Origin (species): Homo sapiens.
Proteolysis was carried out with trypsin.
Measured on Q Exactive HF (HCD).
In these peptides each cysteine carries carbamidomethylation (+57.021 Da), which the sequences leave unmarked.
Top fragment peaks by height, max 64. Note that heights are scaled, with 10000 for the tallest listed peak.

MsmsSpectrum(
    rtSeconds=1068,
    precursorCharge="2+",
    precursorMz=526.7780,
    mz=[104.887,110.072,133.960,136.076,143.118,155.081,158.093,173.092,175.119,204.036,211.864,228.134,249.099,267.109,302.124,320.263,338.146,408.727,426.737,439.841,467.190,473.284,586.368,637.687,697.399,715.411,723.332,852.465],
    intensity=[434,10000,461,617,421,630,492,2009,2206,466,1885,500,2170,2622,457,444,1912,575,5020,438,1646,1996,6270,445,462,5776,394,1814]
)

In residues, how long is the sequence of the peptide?
Number of residues: 9.

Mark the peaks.
175.119 -> y1, 473.284 -> y4, 586.368 -> y5, 715.411 -> y6, 852.465 -> y7, 426.737 -> y7++, 338.146 -> b3, 467.190 -> b4, 158.093 -> y1-NH3, 697.399 -> y6-H2O, 173.092 -> a2, 228.134 -> internal LN, 249.099 -> internal EH-H2O, 267.109 -> internal EH, 110.072 -> H immonium

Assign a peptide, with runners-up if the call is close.
AEHELNLAR
How sure: 99%